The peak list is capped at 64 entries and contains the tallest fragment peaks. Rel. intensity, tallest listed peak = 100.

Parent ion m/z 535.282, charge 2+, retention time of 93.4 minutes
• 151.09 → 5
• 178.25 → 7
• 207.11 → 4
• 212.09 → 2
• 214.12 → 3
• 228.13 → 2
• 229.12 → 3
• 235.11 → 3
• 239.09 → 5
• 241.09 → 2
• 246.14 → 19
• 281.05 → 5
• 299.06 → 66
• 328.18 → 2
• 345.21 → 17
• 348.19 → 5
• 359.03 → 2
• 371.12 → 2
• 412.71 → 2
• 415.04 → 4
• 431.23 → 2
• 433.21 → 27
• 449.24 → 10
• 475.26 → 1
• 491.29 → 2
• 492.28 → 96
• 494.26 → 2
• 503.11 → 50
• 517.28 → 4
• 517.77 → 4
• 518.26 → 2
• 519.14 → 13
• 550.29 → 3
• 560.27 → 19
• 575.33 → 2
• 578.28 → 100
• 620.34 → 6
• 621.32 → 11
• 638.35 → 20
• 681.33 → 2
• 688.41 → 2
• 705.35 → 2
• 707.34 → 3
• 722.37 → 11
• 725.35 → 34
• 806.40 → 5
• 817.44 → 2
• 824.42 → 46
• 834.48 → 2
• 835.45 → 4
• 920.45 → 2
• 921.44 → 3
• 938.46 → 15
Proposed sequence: AYITEFVNL (0.50) / AYLTEFVNL (0.50)
Measured neutral mass: 1068.549 Da
Marked peaks (first sequence): a(2) (207.11), int. VN (214.12), y(2)-H2O (228.13), y(2)-NH3 (229.12), b(2) (235.11), y(2) (246.14), y(3)-NH3 (328.18), y(3) (345.21), b(3) (348.19), b(4)-H2O (431.23), b(4) (449.24), y(4)-NH3 (475.26), y(4) (492.28), a(5) (550.29), b(5)-H2O (560.27), b(5) (578.28), y(5) (621.32), y(6)-NH3 (705.35), b(6)-H2O (707.34), y(6) (722.37), b(6) (725.35), b(7)-H2O (806.40), y(7)-H2O (817.44), b(7) (824.42), y(7) (835.45), b(8)-H2O (920.45), b(8)-NH3 (921.44), b(8) (938.46)

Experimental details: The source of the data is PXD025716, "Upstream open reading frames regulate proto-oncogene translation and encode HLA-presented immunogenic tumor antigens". Taxonomy: Homo sapiens. Conditions of this sample: material: CD34-enriched hematopoietic progenitor cells from mobilized blood; clinical group: benign (no hematological malignancy); extract: HLA class I peptides (W6/32 immunoaffinity); method: nano-LC-MS/MS, Orbitrap Fusion Lumos, CID, positive. Enzyme field: none; sample not digested. Fragmented using CID.